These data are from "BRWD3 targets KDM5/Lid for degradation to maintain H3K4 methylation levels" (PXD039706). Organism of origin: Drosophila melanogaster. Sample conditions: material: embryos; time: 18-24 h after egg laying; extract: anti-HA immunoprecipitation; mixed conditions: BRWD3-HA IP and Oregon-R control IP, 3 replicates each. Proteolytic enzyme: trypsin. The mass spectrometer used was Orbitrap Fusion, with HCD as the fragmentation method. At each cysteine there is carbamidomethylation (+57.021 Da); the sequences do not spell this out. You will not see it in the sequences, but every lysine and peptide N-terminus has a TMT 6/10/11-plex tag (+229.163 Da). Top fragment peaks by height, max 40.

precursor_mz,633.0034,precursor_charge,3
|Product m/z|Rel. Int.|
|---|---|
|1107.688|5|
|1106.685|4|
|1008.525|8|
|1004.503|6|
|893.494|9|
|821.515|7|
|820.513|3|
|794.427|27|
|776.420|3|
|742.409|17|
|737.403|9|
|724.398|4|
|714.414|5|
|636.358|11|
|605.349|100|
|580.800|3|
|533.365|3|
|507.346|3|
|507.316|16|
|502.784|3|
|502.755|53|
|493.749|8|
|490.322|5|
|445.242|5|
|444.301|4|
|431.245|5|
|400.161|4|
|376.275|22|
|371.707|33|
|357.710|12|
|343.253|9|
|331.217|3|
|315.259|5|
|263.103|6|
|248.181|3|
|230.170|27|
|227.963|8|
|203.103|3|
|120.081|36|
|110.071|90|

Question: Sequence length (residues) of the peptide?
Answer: Residues: 12.

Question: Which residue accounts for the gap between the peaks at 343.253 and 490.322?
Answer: The distance between the peaks is 147.069, which fits the residue mass of phenylalanine (F), 147.068.

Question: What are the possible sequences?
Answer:
#1 IFDHFDVGTEMK: confident, 99%

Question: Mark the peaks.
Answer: 376.275 -> y1; 507.316 -> y2; 636.358 -> y3; 737.403 -> y4; 794.427 -> y5; 893.494 -> y6; 1008.525 -> y7; 343.253 -> b1; 490.322 -> b2; 605.349 -> b3; 742.409 -> b4; 371.707 -> b4++; 445.242 -> b5++; 1004.503 -> b6; 502.755 -> b6++; 580.800 -> b8++; 776.420 -> y5-H2O; 724.398 -> b4-H2O; 493.749 -> b6-H2O++; 315.259 -> a1; 714.414 -> a4; 263.103 -> internal FD; 400.161 -> internal FDH; 110.071 -> immonium H; 120.081 -> immonium F; 230.170 -> intact tag

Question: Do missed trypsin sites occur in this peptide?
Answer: Zero missed sites.